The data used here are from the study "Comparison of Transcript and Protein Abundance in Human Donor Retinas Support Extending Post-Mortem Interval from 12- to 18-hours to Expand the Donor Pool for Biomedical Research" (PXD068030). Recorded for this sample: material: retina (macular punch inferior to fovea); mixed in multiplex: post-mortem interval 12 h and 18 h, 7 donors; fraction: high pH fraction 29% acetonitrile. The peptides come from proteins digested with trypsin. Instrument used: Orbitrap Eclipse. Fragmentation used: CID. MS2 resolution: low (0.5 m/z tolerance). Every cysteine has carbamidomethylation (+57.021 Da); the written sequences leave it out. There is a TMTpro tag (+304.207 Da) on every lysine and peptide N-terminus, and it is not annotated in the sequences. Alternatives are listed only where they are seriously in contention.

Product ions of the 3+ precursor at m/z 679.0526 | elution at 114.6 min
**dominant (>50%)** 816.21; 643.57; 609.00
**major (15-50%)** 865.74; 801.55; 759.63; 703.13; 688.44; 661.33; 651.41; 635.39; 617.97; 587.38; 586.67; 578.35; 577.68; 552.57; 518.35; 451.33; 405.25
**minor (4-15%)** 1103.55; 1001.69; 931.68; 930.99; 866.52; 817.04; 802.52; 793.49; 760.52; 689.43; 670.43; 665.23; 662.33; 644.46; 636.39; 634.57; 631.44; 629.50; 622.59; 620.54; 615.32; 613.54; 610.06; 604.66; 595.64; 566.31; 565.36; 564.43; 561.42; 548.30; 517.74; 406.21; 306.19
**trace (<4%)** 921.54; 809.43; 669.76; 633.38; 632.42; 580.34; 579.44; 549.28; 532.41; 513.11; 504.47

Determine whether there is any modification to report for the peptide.
None.

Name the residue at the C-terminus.
Arginine (R)

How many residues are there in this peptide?
16 residues.

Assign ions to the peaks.
306.19 -> y2, 405.25 -> y3, 518.35 -> y4, 631.44 -> y5, 688.44 -> y6, 801.55 -> y7, 1001.69 -> y9, 615.32 -> y11^2, 643.57 -> y12^2, 620.54 -> b3, 921.54 -> b6, 561.42 -> b8^2, 617.97 -> b9^2, 703.13 -> b11^2, 759.63 -> b12^2, 816.21 -> b13^2, 865.74 -> b14^2, 670.43 -> y6-18, 1103.55 -> b8-18, 552.57 -> b8-18^2, 609.00 -> b9-18^2, 406.21 -> y3 M+1, 632.42 -> y5 M+1, 689.43 -> y6 M+1, 802.52 -> y7 M+1

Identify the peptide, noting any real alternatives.
  DTVEGDLSLLGLLVMR [high, 99%]

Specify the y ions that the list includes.
y2, y3, y4, y5, y6, y7, y9, y11 and y12.

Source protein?
Polyamine-transporting ATPase 13A2 (ATP13A2, Q9NQ11), residues 710 to 725.